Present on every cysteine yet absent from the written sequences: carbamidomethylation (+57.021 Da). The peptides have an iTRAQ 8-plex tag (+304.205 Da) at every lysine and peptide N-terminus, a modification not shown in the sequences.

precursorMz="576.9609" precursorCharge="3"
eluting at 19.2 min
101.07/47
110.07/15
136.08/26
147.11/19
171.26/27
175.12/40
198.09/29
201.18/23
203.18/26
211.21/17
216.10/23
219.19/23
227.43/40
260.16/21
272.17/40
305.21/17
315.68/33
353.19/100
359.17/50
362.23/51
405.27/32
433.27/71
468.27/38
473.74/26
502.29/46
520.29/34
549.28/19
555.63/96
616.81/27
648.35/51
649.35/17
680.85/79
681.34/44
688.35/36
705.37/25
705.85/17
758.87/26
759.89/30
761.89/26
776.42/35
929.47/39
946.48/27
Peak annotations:
  175.12 y1 +R
  272.17 y2 +P
  705.37 y6
  353.19 y6++
  362.23 b1 +G
  433.27 b2 +A
  648.35 b4 +SQ
  776.42 b6 +AG
  468.27 y4-NH3
  688.35 y6-NH3
  946.48 y9-CH4SO
  502.29 b3-H2O
  405.27 a2
  555.63 precursor-CH4SO+++
  101.07 Q immonium
  136.08 Y immonium
  305.21 cleaved tag
Putative peptide: GASQAGM(+15.99)TGYGRPR
Est. probability: 99%
PTMs: oxidation on M7
Elemental formula: C64[13C]7H117N24[15N]O23S
Precursor error: -4.1 ppm
Bond coverage: 7 of 13
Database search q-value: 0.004
Order taken from the database: S3-Q4, A5-G6, M7-T8, G9-R12

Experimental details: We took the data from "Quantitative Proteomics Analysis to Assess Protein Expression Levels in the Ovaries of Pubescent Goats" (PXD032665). Origin (species): Capra hircus. Recorded for this sample: strain: Anhui white goat; material: ovary; itraq mix: prepubertal and pubertal ovaries. For digestion, trypsin was used. MS used: Q Exactive HF.